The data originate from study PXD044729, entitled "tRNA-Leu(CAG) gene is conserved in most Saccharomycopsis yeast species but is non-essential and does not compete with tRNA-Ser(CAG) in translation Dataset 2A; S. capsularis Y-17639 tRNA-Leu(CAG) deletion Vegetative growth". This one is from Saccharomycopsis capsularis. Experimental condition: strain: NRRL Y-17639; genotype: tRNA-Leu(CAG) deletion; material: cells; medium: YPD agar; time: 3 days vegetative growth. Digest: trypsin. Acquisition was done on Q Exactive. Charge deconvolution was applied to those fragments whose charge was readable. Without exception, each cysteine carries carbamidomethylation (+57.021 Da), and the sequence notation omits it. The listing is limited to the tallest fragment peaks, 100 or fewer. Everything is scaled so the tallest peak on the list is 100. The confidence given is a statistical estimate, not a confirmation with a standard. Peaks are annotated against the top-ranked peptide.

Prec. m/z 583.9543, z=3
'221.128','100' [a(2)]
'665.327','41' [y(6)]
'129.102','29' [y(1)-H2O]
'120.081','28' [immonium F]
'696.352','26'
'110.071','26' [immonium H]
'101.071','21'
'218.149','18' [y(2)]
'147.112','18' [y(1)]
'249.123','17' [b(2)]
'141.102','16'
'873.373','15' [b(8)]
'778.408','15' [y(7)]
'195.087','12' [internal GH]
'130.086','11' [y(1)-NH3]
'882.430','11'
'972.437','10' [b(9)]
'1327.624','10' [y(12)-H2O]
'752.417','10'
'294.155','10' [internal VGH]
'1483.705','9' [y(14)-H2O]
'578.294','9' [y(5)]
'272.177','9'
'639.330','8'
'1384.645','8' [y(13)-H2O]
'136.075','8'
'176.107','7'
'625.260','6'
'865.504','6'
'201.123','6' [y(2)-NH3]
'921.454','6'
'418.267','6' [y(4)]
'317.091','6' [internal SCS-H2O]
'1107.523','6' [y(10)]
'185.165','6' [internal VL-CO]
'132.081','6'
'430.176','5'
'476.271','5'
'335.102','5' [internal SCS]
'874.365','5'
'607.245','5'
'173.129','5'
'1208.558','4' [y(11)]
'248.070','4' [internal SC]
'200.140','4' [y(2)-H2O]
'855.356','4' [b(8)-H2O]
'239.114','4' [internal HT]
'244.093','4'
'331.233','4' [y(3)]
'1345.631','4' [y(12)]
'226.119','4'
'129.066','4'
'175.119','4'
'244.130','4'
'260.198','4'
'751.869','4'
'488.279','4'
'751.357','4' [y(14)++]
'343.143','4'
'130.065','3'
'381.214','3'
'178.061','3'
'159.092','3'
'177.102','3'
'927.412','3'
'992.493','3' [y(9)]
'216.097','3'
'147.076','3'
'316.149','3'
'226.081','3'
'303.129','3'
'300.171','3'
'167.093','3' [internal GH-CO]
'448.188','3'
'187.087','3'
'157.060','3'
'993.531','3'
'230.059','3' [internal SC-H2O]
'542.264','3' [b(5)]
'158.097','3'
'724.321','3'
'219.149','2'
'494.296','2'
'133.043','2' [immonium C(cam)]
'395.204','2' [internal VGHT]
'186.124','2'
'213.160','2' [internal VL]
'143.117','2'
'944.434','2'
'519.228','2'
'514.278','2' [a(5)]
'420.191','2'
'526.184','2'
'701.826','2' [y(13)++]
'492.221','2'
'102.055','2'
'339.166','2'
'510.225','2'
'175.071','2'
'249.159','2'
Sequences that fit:
1. TFVGHTN[+0.9840]DVLSCSIAK: near certain
Chemical formula: C75H120N20O26S
Precursor mass error: +0.4 ppm
Observed mass: 1748.841 Da
Order not fixed by the main ion series: T1-F2